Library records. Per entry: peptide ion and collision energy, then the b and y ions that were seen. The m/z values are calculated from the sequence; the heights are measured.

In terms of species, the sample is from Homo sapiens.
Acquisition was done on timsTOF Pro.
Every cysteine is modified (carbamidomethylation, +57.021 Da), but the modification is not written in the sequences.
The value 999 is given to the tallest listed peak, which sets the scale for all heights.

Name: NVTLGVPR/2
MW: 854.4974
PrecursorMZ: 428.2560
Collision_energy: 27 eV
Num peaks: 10
214.119 18 b2
272.172 57 y2
315.166 29 b3
371.240 17 y3
428.250 95 b4
428.262 353 y4
485.272 14 b5
541.346 151 y5
642.393 999 y6
741.462 26 y7

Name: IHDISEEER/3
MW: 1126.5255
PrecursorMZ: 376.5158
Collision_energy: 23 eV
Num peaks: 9
251.150 999 b2
304.162 715 y2
348.172 244 b6²⁺
366.177 487 b3
433.204 593 y3
479.261 699 b4
562.247 966 y4
649.279 528 y5
695.336 609 b6

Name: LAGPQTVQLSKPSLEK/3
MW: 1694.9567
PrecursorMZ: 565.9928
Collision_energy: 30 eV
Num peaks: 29
242.150 586 b3
276.155 467 y2
287.166 526 y5²⁺
339.203 485 b4
351.213 712 y6²⁺
389.239 311 y3
451.271 652 y8²⁺
467.261 395 b5
476.271 562 y4
515.301 455 y9²⁺
564.835 383 y10²⁺
568.309 568 b6
573.324 999 y5
615.359 520 y11²⁺
667.377 461 b7
679.388 544 y12²⁺
701.419 425 y6
727.914 550 y13²⁺
756.425 455 y14²⁺
788.451 419 y7
791.944 849 y15²⁺
795.436 539 b8
901.535 377 y8
908.520 275 b9
995.552 227 b10
1029.594 347 y9
1123.647 54 b11
1128.662 341 y10
1229.710 126 y11

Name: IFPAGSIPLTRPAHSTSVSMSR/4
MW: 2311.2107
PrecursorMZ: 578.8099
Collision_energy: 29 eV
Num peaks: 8
393.191 576 y3
573.303 646 b6
579.292 588 y5
658.330 964 y12²⁺
666.324 517 y6
813.923 928 y15²⁺
942.491 881 y18²⁺
1062.500 999 y10

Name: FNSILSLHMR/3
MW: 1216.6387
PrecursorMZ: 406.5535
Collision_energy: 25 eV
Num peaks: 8
262.119 733 b2
349.151 319 b3
443.218 502 y3
556.302 999 y4
575.319 709 b5
643.334 532 y5
756.419 431 y6
869.503 360 y7

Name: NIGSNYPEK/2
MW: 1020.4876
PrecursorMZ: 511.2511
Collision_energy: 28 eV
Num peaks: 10
228.134 450 b2
276.155 518 y2
373.208 487 y3
536.271 580 y4
649.294 231 b6
650.314 999 y5
737.346 387 y6
746.347 368 b7
794.368 893 y7
907.452 343 y8

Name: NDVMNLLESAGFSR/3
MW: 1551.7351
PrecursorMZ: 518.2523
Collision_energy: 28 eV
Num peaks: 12
230.077 205 b2
262.151 245 y2
329.146 675 b3
460.186 328 b4
466.241 999 y4
537.278 411 y5
574.229 288 b5
624.310 288 y6
687.313 280 b6
753.353 608 y7
800.397 99 b7
866.437 296 y8

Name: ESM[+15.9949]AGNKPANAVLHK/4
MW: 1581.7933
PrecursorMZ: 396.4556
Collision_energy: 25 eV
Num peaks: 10
284.172 391 y2
397.256 999 y3
425.251 427 y8²⁺
496.324 236 y4
567.361 557 y5
574.830 457 y11²⁺
681.404 90 y6
734.314 171 b7
752.441 281 y7
849.494 120 y8

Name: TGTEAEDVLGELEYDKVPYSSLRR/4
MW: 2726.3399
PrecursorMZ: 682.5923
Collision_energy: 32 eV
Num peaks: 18
439.746 494 y7²⁺
460.204 144 b5
531.336 222 y4
553.327 560 y9²⁺
610.841 621 y10²⁺
618.368 455 y5
692.373 55 y11²⁺
704.273 128 b7
756.894 655 y12²⁺
803.342 289 b8
813.436 999 y13²⁺
877.957 278 y14²⁺
906.468 366 y15²⁺
916.426 278 b9
963.010 328 y16²⁺
1012.544 616 y17²⁺
1070.058 416 y18²⁺
1170.098 261 y20²⁺

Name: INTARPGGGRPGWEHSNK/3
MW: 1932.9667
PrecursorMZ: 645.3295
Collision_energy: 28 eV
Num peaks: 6
348.188 896 y3
485.247 906 y4
490.773 999 b10²⁺
556.320 803 b5
725.371 917 b14²⁺
793.900 979 b15²⁺